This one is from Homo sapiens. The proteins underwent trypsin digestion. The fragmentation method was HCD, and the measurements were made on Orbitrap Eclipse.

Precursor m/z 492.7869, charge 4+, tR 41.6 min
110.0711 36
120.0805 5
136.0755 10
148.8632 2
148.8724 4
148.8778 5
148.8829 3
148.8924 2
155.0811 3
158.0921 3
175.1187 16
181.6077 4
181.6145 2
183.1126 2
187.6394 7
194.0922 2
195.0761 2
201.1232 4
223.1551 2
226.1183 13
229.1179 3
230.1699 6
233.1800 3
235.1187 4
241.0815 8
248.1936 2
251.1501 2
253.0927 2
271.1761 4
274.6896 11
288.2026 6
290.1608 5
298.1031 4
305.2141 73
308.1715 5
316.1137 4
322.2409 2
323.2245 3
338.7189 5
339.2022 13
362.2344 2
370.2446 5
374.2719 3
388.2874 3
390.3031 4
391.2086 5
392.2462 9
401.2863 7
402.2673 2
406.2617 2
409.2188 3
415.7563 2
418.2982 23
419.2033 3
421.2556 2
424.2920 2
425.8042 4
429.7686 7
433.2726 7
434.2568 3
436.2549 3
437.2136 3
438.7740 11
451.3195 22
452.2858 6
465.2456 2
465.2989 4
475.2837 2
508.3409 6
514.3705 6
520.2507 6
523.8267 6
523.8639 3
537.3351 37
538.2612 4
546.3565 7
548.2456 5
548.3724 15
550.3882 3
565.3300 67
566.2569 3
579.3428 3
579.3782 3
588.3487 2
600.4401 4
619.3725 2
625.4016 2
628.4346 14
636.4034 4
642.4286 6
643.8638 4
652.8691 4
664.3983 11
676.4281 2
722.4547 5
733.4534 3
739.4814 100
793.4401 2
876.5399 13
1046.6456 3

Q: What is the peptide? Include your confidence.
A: (+304.21)-PYVEEGLHPQIIIR
Est. probability: 99%

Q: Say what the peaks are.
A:
110.0711 immonium H
136.0755 immonium Y
158.0921 y1-NH3+
175.1187 y1+
201.1232 int VE-CO
223.1551 int LH-CO
226.1183 int PQ
229.1179 int VE
235.1187 int HP
251.1501 int LH
271.1761 y2-NH3+
288.2026 y2+
298.1031 int EEG-H2O
305.2141 cleaved tag
308.1715 int GLH
316.1137 int EEG
339.2022 int PQI
370.2446 y6++
374.2719 a1+
401.2863 y3+
402.2673 b1+
437.2136 int EGLH
438.7740 y7++
452.2858 int PQII
514.3705 y4+
523.8267 y9++
537.3351 a2+
565.3300 b2+
579.3428 y10-H2O++
588.3487 y10++
625.4016 y5-NH3+
636.4034 a3+
642.4286 y5+
643.8638 y11-H2O++
652.8691 y11++
664.3983 b3+
722.4547 y6-NH3+
739.4814 y6+
793.4401 b4+
876.5399 y7+
1046.6456 y9+

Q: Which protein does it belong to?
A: T-complex protein 1 subunit eta (CCT7, Q99832), residues 110 to 123.

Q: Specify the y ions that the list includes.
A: y1, y2, y3, y4, y5, y6, y7, y9, y10 and y11.

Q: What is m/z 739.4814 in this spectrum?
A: Assignment for m/z 739.4814: y6+, i.e. the last 6 residues (PQIIIR), charge 1+.

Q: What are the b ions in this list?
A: b1, b2, b3 and b4.